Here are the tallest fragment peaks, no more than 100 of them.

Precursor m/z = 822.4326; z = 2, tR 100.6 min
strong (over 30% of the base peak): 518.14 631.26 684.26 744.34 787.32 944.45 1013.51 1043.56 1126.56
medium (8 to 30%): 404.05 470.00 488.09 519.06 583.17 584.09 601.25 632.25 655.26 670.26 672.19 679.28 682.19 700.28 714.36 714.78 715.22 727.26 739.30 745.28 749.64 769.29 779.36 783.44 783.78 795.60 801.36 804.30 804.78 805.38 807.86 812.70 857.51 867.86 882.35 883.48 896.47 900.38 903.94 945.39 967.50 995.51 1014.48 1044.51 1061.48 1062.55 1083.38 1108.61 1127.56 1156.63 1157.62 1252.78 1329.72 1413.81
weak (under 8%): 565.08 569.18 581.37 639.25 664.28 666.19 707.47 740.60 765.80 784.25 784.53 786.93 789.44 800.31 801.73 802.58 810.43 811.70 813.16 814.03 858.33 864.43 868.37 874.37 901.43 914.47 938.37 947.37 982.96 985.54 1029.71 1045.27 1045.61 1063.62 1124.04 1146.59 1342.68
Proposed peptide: TEAGEIVSLILNNDR
ID confidence: uncertain
Runners-up: TEAGEIVSIILNNDR (uncertain)
Observed mass: 1642.851 Da
Annotation, taking the likeliest candidate: {"404.05": "y3", "488.09": "b5", "518.14": "y4", "519.06": "y4 13C", "583.17": "b6-H2O", "584.09": "b6-H2O 13C", "601.25": "b6", "631.26": "y5", "632.25": "y5 13C", "682.19": "b7-H2O", "700.28": "b7", "707.47": "y13++", "744.34": "y6", "745.28": "y6 13C", "769.29": "b8-H2O", "787.32": "b8", "857.51": "y7", "858.33": "y7 13C", "882.35": "b9-H2O", "883.48": "b9-H2O 13C", "900.38": "b9", "901.43": "b9 13C", "944.45": "y8", "945.39": "y8 13C", "985.54": "a10", "995.51": "b10-H2O", "1013.51": "b10", "1014.48": "b10 13C", "1043.56": "y9", "1044.51": "y9 13C", "1108.61": "b11-H2O", "1126.56": "b11", "1127.56": "b11 13C", "1156.63": "y10", "1157.62": "y10 13C", "1342.68": "y12", "1413.81": "y13"}

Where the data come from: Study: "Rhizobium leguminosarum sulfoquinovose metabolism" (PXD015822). The sample was prepared from Rhizobium cf. leguminosarum. Sample details: material: whole cell lysate; treatment: sulfoquinovose. Digested with trypsin. The fragmentation method was CID, and the measurements were made on LTQ Orbitrap Elite. Fragment tolerance: 0.5 m/z.